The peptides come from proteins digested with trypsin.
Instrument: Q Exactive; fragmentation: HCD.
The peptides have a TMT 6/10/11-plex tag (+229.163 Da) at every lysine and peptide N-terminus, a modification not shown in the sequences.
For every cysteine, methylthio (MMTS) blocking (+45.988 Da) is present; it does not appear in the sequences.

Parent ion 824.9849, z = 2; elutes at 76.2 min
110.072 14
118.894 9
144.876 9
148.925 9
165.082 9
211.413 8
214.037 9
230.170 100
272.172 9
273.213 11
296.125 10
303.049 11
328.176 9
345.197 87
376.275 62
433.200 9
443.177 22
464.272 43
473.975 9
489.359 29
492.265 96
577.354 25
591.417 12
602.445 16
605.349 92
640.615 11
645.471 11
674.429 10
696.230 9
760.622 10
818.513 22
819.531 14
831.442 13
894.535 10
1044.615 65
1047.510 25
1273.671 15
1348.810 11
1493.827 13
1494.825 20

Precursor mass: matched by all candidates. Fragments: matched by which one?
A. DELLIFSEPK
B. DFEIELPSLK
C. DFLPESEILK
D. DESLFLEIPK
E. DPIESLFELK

Option C, DFLPESEILK. Matches (b and y ions) = 3 for A, 5 for B, 11 for C, 3 for D and 4 for E.

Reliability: 99%
Fragment assignments:
230.17 → whole tag
345.20 → b1
376.28 → y1
443.18 → int. PESE
464.27 → a2
489.36 → y2
492.27 → b2
577.35 → a3
602.45 → y3
605.35 → b3
818.51 → y5
831.44 → b5
1044.62 → y7
1047.51 → b7
1273.67 → b9